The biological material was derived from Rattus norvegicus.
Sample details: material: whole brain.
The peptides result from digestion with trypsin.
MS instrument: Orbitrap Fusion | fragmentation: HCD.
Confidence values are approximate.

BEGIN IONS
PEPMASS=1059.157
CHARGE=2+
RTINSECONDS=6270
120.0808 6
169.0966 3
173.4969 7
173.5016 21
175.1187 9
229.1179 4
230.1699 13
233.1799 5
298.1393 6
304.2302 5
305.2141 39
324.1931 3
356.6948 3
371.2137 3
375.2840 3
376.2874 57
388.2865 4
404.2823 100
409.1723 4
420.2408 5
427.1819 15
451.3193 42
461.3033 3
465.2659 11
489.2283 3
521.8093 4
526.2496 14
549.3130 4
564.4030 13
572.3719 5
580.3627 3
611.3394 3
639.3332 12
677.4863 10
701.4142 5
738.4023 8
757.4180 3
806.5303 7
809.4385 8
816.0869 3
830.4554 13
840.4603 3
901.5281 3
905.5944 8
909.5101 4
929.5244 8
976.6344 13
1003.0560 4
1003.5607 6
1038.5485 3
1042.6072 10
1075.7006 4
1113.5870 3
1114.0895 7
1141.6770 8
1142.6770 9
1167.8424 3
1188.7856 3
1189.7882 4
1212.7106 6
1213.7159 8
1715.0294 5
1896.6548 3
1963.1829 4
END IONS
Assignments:
m/z 451.3193: y1+ +K[+304.2071]
m/z 564.4030: y2+ +L
m/z 677.4863: y3+ +L
m/z 806.5303: y4+ +E
m/z 905.5944: y5+ +V
m/z 976.6344: y6+ +A
m/z 1075.7006: y7+ +V
m/z 1188.7856: y8+ +L
m/z 404.2823: b1+ +[+304.2071]-V
m/z 572.3719: b3+ +PA
m/z 701.4142: b4+ +E
m/z 830.4554: b5+ +E
m/z 929.5244: b6+ +V
m/z 1042.6072: b7+ +L
m/z 1141.6770: b8+ +V
m/z 1212.7106: b9+ +A
m/z 376.2874: a1+
m/z 901.5281: a6+
m/z 169.0966: int PA
m/z 229.1179: int EV
m/z 298.1393: int PAE
m/z 427.1819: int PAEE
m/z 526.2496: int PAEEV
m/z 639.3332: int PAEEVL
m/z 305.2141: intact tag
m/z 1142.6770: b8+ isotope
m/z 1189.7882: y8+ isotope
m/z 1213.7159: b9+ isotope
Sequence: [+304.2071]-VPAEEVLVAVELLK[+304.2071]
Certainty: 0.99
Modified residues: a TMTpro tag on the N-terminus and a TMTpro tag on K14
Elemental formula: C86[13C]14H171N17[15N]4O27
Matched intensity: 70%
Bonds covered: 12 of 13
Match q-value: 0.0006
Measured neutral mass: 2116.299 Da